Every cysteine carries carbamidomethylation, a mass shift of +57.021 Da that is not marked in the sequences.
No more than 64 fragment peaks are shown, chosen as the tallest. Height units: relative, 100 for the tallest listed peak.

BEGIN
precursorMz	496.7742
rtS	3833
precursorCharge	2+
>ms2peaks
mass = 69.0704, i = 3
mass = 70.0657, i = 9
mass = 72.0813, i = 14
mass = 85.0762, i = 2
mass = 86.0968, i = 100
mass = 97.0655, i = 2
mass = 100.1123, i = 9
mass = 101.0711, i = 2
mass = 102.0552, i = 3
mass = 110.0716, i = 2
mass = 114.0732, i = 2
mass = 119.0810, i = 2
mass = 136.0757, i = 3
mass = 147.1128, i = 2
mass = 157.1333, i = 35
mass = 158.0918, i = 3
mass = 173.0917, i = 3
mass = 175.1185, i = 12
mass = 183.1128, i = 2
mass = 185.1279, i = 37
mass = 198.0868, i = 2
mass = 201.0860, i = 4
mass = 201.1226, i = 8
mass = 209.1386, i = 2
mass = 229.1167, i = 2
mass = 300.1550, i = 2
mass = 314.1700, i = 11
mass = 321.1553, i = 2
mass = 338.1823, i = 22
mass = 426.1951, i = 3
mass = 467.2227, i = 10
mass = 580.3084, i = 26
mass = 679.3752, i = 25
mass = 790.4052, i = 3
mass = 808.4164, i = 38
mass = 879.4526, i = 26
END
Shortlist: {"IAEVIEYR": "very strong, 99%"}
Modifications: none; Formula: C45H73N11O14; Calculated mass: 991.5338 Da; Organism: Chlamydomonas reinhardtii
Ion assignments:
- 175.1185: y1
- 338.1823: y2
- 467.2227: y3
- 580.3084: y4
- 679.3752: y5
- 808.4164: y6
- 879.4526: y7
- 185.1279: b2
- 314.1700: b3
- 158.0918: y1-NH3
- 321.1553: y2-NH3
- 790.4052: y6-H2O
- 157.1333: a2
- 173.0917: internal-AE-CO
- 201.0860: internal-AE
- 201.1226: internal-EV-CO
- 229.1167: internal-EV
- 300.1550: internal-AEV
- 72.0813: immonium V
- 86.0968: immonium L/I
- 102.0552: immonium E
- 136.0757: immonium Y

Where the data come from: Organism(s): Chlamydomonas reinhardtii. Recorded for this sample: material: soluble secretome of mating gametes; extract: SDS-PAGE gel slice, tryptic digest. Digestion protease: trypsin. Instrument: Orbitrap Fusion.